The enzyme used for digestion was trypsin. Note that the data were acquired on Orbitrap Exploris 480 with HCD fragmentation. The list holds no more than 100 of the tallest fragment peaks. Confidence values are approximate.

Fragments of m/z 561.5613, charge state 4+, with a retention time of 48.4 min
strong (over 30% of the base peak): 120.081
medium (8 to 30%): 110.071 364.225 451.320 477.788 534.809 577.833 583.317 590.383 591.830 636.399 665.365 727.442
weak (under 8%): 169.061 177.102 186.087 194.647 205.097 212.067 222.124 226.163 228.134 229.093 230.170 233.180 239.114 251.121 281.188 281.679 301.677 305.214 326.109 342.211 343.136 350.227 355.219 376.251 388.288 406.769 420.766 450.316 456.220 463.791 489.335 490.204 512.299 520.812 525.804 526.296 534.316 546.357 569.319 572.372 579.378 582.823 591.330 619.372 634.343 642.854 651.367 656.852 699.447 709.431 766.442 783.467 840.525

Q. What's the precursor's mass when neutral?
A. 2242.216 Da = 4 × (m/z − 1.00728).

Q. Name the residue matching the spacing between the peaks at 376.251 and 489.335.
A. They sit 113.084 apart, and that matches leucine or isoleucine (L/I) (residue mass 113.084).

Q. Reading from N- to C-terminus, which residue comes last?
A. Lysine [K].

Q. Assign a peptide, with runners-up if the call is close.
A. {"(+304.21)-AITHLNNNFMFGQK(+304.21)": "secure, 99%"}

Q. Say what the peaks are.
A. 451.32: y1, 226.16: y1++, 579.38: y2, 636.40: y3, 783.47: y4, 376.25: b1, 489.34: b2, 590.38: b3, 727.44: b4, 364.23: b4++, 840.53: b5, 420.77: b5++, 477.79: b6++, 534.81: b7++, 591.83: b8++, 665.37: b9++, 281.68: y2-NH3++, 619.37: y3-NH3, 766.44: y4-NH3, 572.37: b3-H2O, 709.43: b4-H2O, 355.22: b4-H2O++, 525.80: b7-H2O++, 526.30: b7-NH3++, 582.82: b8-H2O++, 583.32: b8-NH3++, 656.85: b9-NH3++, 699.45: a4, 177.10: int FG-CO, 186.09: int GQ, 205.10: int FG, 228.13: int LN, 229.09: int NN, 239.11: int TH, 343.14: int NNN, 456.22: int LNNN, 490.20: int NNNF, 110.07: imm H, 120.08: imm F, 305.21: cleaved tag

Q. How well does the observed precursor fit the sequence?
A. By calculation the m/z is 561.5617, which means an error of -0.8 ppm.

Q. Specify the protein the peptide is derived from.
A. Heterogeneous nuclear ribonucleoprotein L (HNRNPL, P14866), residues 435 to 448.